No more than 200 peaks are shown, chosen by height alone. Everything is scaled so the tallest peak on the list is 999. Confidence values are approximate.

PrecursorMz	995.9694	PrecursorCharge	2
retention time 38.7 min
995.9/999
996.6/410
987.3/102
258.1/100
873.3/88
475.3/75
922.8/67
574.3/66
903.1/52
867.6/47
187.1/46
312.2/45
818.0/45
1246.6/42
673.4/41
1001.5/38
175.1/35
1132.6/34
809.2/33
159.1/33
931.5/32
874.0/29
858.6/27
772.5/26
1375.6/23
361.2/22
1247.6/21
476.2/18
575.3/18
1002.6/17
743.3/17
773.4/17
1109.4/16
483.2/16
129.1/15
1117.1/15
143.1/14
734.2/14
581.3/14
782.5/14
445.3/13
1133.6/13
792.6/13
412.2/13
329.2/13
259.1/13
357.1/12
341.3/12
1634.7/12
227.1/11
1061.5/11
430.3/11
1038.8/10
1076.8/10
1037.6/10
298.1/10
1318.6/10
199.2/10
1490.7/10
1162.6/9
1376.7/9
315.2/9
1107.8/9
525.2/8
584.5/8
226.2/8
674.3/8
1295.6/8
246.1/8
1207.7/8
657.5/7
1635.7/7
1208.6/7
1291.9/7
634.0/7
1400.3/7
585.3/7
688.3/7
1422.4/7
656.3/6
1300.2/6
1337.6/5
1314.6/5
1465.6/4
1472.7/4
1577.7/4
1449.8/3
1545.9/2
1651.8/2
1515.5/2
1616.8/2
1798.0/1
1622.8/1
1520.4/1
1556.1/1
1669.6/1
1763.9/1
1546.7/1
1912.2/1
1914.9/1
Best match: SVAVGSDENMNDVVVYHR
How sure: firm
Modifications: none
Precursor mass error: +1.4 ppm
Matched intensity: 33%
Taxon: Mus musculus
Neutral mass: 1989.924 Da
Marked peaks: a2+ at 159.1, y1+ at 175.1, b2+ at 187.1, b3+ at 258.1, y2+ at 312.2, a4+ at 329.2, b4+ at 357.1, y3+ at 475.3, y3+ isotope at 476.2, b6-H2O+ at 483.2, y4+ at 574.3, y4+ isotope at 575.3, y5-NH3+ at 656.3, y5+ at 673.4, y5+ isotope at 674.3, y11++ at 688.3, y6+ at 772.5, y6+ isotope at 773.4, y14++ at 818.0, y15++ at 867.6, y16++ at 903.1, p-H2O++ at 987.3, y8+ at 1001.5, y8+ isotope at 1002.6, y9+ at 1132.6, y9+ isotope at 1133.6, y10+ at 1246.6, y10+ isotope at 1247.6, b13+ at 1318.6, y11+ at 1375.6, y11+ isotope at 1376.7, y12-H2O+ at 1472.7, y12+ at 1490.7, y13+ at 1577.7, y14+ at 1634.7, y14+ isotope at 1635.7

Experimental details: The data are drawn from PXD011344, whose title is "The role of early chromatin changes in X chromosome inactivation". The biological source of the sample is Mus musculus. Recorded for this sample: strain: TX1072 female embryonic stem cell line or derived clone; material: embryonic stem cell nuclear extract; extract: anti-FLAG immunoprecipitation, on-bead digest. Digestion was done with trypsin. Fragmentation: HCD; instrument: Orbitrap Fusion. MS2 resolution: low (0.5 m/z tolerance).